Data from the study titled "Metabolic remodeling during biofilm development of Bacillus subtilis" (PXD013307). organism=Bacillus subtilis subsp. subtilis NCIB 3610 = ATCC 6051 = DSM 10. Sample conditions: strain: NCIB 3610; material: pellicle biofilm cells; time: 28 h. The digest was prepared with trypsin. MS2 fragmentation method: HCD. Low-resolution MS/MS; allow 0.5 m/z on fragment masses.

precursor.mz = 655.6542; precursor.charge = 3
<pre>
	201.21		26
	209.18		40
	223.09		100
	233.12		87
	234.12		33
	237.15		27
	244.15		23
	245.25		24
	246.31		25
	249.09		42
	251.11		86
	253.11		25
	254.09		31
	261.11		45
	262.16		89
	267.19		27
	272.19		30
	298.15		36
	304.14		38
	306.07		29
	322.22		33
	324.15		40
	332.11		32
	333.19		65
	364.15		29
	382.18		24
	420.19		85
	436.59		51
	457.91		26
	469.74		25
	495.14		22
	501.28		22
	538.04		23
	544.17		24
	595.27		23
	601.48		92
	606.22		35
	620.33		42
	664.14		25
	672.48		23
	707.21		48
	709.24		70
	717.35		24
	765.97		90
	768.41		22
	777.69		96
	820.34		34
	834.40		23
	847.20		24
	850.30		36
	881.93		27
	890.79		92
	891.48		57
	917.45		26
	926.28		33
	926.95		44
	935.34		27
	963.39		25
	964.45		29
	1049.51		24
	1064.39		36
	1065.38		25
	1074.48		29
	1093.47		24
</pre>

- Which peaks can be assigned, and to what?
  a3 or y2-H2O 244.15
y2 262.16
y5++ 267.19
b3 272.19
y3 333.19
y4 420.19
y11++ 601.48
y6 620.33
y7 707.21
y13++ 709.24
y14++ 765.97
y8 820.34
y16-H2O++ 881.93
y16++ 890.79
y9-H2O or y17-H2O++ 917.45
y17++ 926.28
y9 935.34
y10 1064.39
y10 M+1 1065.38

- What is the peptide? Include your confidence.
  LASYLSEHEDLSSLSADK
Probability: 0.99